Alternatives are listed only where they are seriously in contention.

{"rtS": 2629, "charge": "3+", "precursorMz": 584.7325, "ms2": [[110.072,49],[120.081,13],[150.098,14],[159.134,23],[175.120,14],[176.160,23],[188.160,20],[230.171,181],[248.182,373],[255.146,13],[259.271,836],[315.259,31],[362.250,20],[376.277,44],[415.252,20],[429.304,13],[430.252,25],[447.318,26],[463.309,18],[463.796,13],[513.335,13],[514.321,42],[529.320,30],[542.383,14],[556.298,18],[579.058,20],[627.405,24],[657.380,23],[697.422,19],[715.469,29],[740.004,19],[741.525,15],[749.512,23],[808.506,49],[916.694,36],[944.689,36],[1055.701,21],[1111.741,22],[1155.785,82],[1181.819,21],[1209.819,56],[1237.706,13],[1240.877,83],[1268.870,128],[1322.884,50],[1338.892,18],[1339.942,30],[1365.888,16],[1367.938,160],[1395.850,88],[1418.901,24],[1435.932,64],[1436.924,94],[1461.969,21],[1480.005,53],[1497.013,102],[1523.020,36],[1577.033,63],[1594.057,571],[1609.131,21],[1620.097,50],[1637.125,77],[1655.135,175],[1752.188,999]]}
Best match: [+229.1629]-K[+229.1629]K[+229.1629]PNLVIRP - 90%
Formula: C73[13C]12H149N18[15N]3O17
Theoretical neutral mass: 1751.1754 Da
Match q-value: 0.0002
Precursor neutral mass: 1751.176 Da
Explained peaks: y7 808.506; b2 +[+229.1629]-K[+229.1629]K[+229.1629] 944.689; b4 +PN 1155.785; b5 +L 1268.870; b6 +V 1367.938; b8 +IR 1637.125; y2-NH3 255.146; b8-NH3 1620.097; a2 916.694; a5 1240.877; a6 1339.942; a8 1609.131; precursor-NH3+++ 579.058; precursor 1752.188; cleaved tag 230.171

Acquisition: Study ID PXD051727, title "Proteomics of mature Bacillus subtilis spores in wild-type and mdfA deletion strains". The sample was sourced from Bacillus subtilis PY79. The sample: strain: PY79; material: mature spores; extract: high pH reversed-phase peptide fraction; fraction: 8. The digesting enzyme was trypsin. Source instrument: Orbitrap Fusion.